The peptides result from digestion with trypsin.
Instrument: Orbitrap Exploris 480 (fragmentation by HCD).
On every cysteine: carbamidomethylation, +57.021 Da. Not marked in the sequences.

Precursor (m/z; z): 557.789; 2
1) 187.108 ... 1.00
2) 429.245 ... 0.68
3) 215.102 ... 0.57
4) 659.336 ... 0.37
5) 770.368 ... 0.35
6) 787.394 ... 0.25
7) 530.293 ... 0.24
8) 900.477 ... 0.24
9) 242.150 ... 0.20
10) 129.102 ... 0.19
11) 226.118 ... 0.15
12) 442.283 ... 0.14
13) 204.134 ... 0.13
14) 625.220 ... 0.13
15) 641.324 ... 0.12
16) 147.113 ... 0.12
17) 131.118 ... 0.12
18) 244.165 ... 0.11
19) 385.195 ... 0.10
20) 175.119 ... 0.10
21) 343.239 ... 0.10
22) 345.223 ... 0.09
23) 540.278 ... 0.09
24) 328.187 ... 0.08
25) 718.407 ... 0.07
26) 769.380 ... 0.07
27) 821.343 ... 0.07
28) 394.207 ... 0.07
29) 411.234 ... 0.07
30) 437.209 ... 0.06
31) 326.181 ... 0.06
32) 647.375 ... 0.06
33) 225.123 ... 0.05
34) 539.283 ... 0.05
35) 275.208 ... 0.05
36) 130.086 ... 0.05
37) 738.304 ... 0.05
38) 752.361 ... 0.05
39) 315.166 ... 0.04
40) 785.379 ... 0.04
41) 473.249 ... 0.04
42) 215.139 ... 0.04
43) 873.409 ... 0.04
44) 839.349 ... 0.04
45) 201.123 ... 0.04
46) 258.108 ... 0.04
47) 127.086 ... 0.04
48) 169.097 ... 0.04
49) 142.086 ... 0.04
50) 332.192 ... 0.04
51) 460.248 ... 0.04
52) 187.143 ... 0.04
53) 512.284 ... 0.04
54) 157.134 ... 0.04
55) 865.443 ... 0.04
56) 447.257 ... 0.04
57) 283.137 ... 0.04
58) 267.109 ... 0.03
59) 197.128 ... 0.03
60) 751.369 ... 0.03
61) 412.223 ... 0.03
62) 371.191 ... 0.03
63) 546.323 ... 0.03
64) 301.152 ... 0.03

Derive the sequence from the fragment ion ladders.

Converting the precursor at m/z 557.789 (2+) to neutral mass gives 1113.563 Da.

The y-ion series, read from the C-terminus, with a start of 19.018 (water plus a proton):
y1 147.113: +128.095 = K
y2 204.134: +57.021 = G
y3 332.192: +128.058 = Q
y4 429.245: +97.053 = P
y5 530.293: +101.048 = T
y6 659.336: +129.043 = E
y7 787.394: +128.058 = Q
y8 900.477: +113.083 = L/I
Taking the last y ion from MH+ leaves 214.09 = a gap, perhaps D + V

b ladder as read from the N-terminus, with a proton (1.007) as the base:
b2 215.102: +214.095 = a gap, perhaps D + V
b3 328.187: +113.085 = L/I

Sequence with mass gaps: [214.095]LQETPQGK. Mass does not tell L from I, so L stands for either.

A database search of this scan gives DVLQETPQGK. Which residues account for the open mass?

- DV: calculated 214.095, observed 214.095
Total: 1113.567 Da calculated, 1113.563 Da from the precursor.

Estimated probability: 99%
Fragment ions: 129.102 y1-H2O; 130.086 y1-NH3; 147.113 y1; 187.108 a2; 204.134 y2; 215.102 b2; 226.118 internal PQ; 242.150 internal LQ; 258.108 internal QE; 315.166 y3-NH3; 328.187 b3; 332.192 y3; 371.191 internal LQE; 385.195 y7-H2O^2+; 411.234 y4-H2O; 412.223 y4-NH3; 429.245 y4; 512.284 y5-H2O; 530.293 y5; 641.324 y6-H2O; 659.336 y6; 769.380 y7-H2O; 770.368 y7-NH3; 787.394 y7; 900.477 y8